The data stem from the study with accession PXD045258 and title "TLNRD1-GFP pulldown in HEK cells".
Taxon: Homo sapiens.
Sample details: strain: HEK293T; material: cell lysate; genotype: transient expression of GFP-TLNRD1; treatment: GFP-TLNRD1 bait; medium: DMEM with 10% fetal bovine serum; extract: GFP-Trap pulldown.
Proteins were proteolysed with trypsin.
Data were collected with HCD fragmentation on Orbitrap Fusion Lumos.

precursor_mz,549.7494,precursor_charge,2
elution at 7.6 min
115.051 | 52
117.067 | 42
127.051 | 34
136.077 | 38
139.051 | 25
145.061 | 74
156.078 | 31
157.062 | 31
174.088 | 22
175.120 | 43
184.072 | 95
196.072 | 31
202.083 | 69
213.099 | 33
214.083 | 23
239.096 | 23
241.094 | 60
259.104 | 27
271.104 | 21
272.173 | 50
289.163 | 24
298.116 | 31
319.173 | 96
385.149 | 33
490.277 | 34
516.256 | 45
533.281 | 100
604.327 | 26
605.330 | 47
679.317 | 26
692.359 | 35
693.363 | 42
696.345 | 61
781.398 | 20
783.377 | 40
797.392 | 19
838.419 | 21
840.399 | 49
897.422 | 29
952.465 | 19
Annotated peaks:
175.120 → y(1) +R
319.173 → y(3) +GS
533.281 → y(5) +GR[Deamidated]
696.345 → y(6) +Y
783.377 → y(7) +S
840.399 → y(8) +G
897.422 → y(9) +G
115.051 → b(2) +GG
202.083 → b(3) +S
259.104 → b(4) +G
516.256 → y(5)-NH3
679.317 → y(6)-NH3
184.072 → b(3)-H2O
241.094 → b(4)-H2O
298.116 → b(5)-H2O
385.149 → b(6)-H2O
174.088 → a(3)
117.067 → GS-CO internal
127.051 → GS-H2O internal
145.061 → GS internal
136.077 → imm(Y)
Call: GGSGGSYGR[Deamidated]GSR, fairly confident, 90%
Elemental formula: C42H67N17O18 | Calculated mass: 1097.4850 Da | Share of listed intensity explained: 66% | Cleavages seen: 8 of 11 | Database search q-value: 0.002 | Species: Homo sapiens